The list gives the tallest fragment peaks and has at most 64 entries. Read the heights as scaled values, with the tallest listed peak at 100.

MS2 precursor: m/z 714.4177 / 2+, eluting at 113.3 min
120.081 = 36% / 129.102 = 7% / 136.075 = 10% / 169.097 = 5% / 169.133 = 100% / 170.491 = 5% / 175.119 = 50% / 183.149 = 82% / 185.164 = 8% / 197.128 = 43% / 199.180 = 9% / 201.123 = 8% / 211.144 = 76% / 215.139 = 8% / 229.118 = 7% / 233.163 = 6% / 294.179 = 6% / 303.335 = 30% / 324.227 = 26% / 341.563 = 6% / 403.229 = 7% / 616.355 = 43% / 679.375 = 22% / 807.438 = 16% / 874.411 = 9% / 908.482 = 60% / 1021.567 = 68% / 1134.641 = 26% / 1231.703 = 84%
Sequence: PVPLLTQYLLDR
Posterior probability: 99%
Mods: none | Chemical formula: C67H110N16O18 | Precursor error: +1.7 ppm | Share of listed intensity explained: 86% | Bond coverage: 8 of 11 | Residues the ladder does not order: P1-V2, Y8-L9, L10-D11
Ion assignments: 136.075 Y immonium; 169.133 a2; 175.119 y1; 183.149 internal PL-CO; 197.128 b2; 201.123 internal LD-CO; 211.144 internal PL; 215.139 internal LT; 229.118 internal LD; 294.179 b3; 324.227 internal PLL; 403.229 y3; 616.355 y10 2+; 679.375 y5; 807.438 y6; 908.482 y7; 1021.567 y8; 1134.641 y9; 1231.703 y10

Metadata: Digested with trypsin. For these measurements the instrument was Q Exactive HF.